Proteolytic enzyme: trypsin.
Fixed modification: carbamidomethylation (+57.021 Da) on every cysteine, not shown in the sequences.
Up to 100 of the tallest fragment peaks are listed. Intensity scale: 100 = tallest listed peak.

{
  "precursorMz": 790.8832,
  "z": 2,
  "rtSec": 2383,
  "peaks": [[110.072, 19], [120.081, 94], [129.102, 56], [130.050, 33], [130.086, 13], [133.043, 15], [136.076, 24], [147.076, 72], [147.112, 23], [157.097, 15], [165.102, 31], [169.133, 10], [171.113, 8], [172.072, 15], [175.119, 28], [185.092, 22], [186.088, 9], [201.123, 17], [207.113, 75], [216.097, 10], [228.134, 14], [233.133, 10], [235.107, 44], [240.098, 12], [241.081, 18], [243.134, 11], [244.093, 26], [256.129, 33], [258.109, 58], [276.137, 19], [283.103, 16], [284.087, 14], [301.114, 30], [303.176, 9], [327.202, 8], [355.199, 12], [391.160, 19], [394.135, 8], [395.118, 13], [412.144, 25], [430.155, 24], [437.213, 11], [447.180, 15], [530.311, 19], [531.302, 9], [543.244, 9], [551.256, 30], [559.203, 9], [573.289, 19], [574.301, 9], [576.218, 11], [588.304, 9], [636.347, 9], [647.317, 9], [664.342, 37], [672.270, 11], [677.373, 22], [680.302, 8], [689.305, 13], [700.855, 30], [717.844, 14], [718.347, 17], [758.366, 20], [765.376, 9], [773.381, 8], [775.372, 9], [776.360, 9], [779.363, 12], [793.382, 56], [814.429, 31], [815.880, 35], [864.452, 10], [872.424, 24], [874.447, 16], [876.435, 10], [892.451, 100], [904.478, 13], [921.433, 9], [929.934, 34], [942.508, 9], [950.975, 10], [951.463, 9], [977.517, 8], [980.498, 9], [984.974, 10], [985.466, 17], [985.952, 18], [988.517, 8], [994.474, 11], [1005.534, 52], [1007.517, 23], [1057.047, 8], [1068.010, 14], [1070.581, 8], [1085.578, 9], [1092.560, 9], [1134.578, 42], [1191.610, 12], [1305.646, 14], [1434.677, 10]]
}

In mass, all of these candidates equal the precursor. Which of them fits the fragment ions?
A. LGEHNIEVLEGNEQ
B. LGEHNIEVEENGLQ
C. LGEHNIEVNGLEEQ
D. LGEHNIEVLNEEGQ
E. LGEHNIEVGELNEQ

A, sequence LGEHNIEVLEGNEQ.

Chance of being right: 99%
Fragment matches: 892.451 = b8, 147.076 = y1, 258.109 = y2-H2O, 793.382 = b7, 1005.534 = b9, 1134.578 = b10, 664.342 = b6, 130.050 = y1-NH3, 551.256 = b5, 301.114 = internal-EGN, 430.155 = y4-NH3, 110.072 = imm(H), 718.347 = b13^2 isotope, 283.103 = internal-EGN-H2O, 874.447 = b8-H2O, 447.180 = y4, 1305.646 = b12, 717.844 = b13^2, 689.305 = y6, 1191.610 = b11, 437.213 = b4, 576.218 = y5, 1434.677 = b13, 864.452 = a8, 775.372 = b7-H2O, 636.347 = a6, 559.203 = y5-NH3, 647.317 = b6-NH3, 776.360 = b7-NH3, 988.517 = b9-NH3, 171.113 = b2